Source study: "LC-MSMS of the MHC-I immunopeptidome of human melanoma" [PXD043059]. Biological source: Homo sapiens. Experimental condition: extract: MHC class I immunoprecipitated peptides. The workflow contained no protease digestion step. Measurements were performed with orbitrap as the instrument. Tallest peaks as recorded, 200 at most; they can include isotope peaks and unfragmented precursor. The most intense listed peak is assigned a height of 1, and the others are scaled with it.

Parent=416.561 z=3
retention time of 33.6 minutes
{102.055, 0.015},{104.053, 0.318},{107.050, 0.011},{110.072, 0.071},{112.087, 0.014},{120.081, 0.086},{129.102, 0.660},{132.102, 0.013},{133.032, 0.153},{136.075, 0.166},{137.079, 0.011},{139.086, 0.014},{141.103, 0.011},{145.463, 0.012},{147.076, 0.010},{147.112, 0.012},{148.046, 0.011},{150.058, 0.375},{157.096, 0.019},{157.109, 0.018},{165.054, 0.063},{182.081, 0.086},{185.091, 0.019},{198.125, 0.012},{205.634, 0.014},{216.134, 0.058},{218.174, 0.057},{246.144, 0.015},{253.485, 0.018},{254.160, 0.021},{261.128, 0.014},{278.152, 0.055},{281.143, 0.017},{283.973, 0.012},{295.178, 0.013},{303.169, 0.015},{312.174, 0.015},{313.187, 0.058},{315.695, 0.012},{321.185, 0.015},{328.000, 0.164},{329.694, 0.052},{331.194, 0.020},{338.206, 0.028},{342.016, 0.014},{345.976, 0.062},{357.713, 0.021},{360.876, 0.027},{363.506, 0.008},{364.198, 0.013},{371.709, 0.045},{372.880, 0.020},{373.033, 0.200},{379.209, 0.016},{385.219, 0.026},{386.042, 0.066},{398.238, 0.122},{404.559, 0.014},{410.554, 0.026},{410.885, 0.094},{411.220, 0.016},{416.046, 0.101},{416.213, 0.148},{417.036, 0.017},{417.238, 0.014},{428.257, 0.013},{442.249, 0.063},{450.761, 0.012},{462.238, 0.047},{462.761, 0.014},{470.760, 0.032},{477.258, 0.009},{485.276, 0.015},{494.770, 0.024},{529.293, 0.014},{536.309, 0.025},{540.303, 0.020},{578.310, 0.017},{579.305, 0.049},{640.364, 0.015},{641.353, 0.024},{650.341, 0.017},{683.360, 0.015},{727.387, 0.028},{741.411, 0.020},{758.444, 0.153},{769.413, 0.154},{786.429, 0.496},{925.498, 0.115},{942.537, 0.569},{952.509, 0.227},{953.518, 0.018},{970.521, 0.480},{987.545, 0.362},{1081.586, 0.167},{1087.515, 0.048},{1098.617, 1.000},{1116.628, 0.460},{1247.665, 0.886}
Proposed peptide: RPRFTQPSKM, confident
Mods: none
Formula: C54H90N18O14S
Matched intensity: 53%
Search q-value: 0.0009
Species: Homo sapiens
Order not shown by the fragments: R1-P2, F4-T5
Peaks accounted for:
104.053  Imm-M
112.087  Imm-R-NH3
120.081  Imm-F
150.058  y(1)
157.096  int(PS-CO)
185.091  int(PS)
198.125  int(SK-H2O)
205.634  b(3)++
216.134  int(SK)
254.160  b(2)
261.128  y(2)-NH3
278.152  y(2)
295.178  int(PSK-H2O)
313.187  int(PSK)
329.694  b(5)++
410.554  precursor-H2O+++
410.885  precursor-NH3+++
411.220  precursor-NH3+++ 13C
442.249  b(7)++
462.238  y(4)
477.258  b(8)-NH3++
540.303  b(4)-NH3
640.364  b(5)-H2O
641.353  b(5)-NH3
727.387  int(PRFTQP)
758.444  a(6)
769.413  b(6)-NH3
786.429  b(6)
952.509  b(8)-H2O
953.518  b(8)-H2O 13C
970.521  b(8)
1081.586  b(9)-NH3
1098.617  b(9)
1247.665  precursor